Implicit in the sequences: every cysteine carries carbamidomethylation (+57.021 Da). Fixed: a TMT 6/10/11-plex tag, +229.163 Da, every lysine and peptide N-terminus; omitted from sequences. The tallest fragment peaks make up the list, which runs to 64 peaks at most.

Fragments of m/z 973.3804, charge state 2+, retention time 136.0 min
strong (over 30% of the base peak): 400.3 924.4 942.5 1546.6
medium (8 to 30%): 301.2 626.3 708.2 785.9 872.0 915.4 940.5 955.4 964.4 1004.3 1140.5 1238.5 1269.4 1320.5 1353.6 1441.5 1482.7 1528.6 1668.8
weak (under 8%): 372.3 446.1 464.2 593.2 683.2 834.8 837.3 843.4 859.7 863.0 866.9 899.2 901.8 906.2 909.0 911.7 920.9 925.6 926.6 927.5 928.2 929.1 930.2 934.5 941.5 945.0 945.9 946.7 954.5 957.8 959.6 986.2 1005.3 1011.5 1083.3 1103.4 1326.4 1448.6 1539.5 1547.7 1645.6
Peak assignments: 464.2 y5+, 593.2 y6+, 708.2 y7+, 837.3 y8+, 1004.3 y9+, 1103.4 y10+, 1320.5 y12+, 1546.6 y14+, 1645.6 y15+, 301.2 b1+, 400.3 b2+, 626.3 b4+, 843.4 b6+, 942.5 b7+, 1238.5 b9+, 1353.6 b10+, 1482.7 b11+, 1539.5 b12+, 1668.8 b13+, 446.1 y5-H2O+, 906.2 y9-H3PO4+, 986.2 y9-H2O+, 1448.6 y14-H3PO4+, 1528.6 y14-H2O+, 1011.5 b8-H3PO4+, 1140.5 b9-H3PO4+, 372.3 a2+, 924.4 precursor-H3PO4++, 964.4 precursor-H2O++
Likeliest peptide: AVPEGCVS(+79.97)EDEGEGDS, probability 99%
Modifications: phosphorylation on S8
Chemical formula: C71[13C]4H118N18[15N]O37PS
Precursor error: -1.9 ppm
Share of listed intensity explained: 68%
Measured neutral mass: 1944.746 Da
Order taken from the database: P3-E4, G5-C6, G14-S16

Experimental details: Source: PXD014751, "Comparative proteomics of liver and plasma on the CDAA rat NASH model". Sample from Rattus norvegicus. Conditions of this sample: strain: Han Wistar (RjHan:WI); time: 12 weeks on diet; diet: CDAA and CSAA animals mixed in one TMT plex. The peptides result from digestion with trypsin. For these measurements the instrument was Orbitrap Fusion Lumos and fragmentation was done by CID. Expect fragment mass errors of up to 0.5 m/z.